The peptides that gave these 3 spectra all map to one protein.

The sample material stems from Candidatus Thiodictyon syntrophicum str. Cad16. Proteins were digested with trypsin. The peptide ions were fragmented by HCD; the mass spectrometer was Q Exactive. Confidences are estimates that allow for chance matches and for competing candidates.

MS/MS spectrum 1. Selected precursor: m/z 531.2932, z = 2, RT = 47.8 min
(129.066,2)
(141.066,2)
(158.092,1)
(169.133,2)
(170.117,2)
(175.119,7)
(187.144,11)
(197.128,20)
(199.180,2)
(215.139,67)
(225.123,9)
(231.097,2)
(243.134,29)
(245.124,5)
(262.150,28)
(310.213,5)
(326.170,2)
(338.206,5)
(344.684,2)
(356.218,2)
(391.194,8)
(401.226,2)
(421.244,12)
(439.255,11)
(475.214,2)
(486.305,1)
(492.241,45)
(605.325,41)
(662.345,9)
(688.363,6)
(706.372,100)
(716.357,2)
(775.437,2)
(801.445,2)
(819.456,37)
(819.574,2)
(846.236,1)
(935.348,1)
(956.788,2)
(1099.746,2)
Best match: ELITLTESR (0.90)
Annotated peaks: y6 (706.37) | a2 (215.14) | y4 (492.24) | y5 (605.33) | y7 (819.46) | b2 (243.13) | y2 (262.15) | b4-H2O (439.26) | b2-H2O (225.12) | y3 (391.19) | y1 (175.12) | y6-H2O (688.36) | y2-NH3 (245.12) | b3-H2O (338.21) | int. TE (231.10) | y7-H2O^2 (401.23) | b3 (356.22) | y4-NH3 (475.21) | y6-H2O^2 (344.68) | y7-H2O (801.45) | y1-NH3 (158.09)

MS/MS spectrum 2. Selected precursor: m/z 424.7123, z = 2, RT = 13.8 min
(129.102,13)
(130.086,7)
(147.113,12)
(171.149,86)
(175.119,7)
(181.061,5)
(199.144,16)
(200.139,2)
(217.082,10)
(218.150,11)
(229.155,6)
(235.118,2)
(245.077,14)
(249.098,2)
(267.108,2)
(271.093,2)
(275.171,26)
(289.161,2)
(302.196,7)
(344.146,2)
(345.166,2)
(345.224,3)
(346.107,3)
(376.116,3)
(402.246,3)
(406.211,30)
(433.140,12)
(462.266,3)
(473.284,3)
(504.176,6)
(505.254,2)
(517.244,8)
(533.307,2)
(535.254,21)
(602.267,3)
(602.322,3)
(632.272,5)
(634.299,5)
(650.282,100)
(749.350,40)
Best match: VVDEMGAK (0.99)
Annotated peaks: y6 (650.28) | a2 (171.15) | y7 (749.35) | y4 (406.21) | y3 (275.17) | y5 (535.25) | b2 (199.14) | int. DE (245.08) | y1-H2O (129.10) | int. DEMG (433.14) | y1 (147.11) | y2 (218.15) | int. DE-CO (217.08) | y5-H2O (517.24) | y1-NH3 (130.09) | y6-H2O (632.27) | int. DEM (376.12) | y2-H2O (200.14) | int. VDE (344.15)

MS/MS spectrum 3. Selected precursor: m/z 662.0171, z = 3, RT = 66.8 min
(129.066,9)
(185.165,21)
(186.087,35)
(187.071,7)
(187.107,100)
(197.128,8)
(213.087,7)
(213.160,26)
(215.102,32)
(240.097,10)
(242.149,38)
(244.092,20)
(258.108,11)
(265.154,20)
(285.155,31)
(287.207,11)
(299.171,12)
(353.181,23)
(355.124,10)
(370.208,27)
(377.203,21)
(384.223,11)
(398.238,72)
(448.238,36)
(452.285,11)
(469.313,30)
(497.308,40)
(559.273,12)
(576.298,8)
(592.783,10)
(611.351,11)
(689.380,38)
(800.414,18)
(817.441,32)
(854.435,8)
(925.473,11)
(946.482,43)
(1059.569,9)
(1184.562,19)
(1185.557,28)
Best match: LQQLQQDALEQLQATEK (0.99)
Annotated peaks: y8 (946.48) | b2 (242.15) | y6 (689.38) | y4 (448.24) | y7 (817.44) | b3 (370.21) | b3-NH3 (353.18) | y3 (377.20) | y7-NH3 (800.41) | y5-NH3 (559.27) | b5 (611.35) | b8 (925.47) | y9 (1059.57) | b7 (854.44) | y5 (576.30)

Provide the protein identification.
DUF2059 domain-containing protein (THSYN_27125, A0A2K8UFG7).

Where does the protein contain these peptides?
ELITLTESR (37-45), VVDEMGAK (79-86), LQQLQQDALEQLQATEK (158-174).

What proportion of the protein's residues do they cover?
The sequence coverage is 34 of 181 residues, equal to 19%.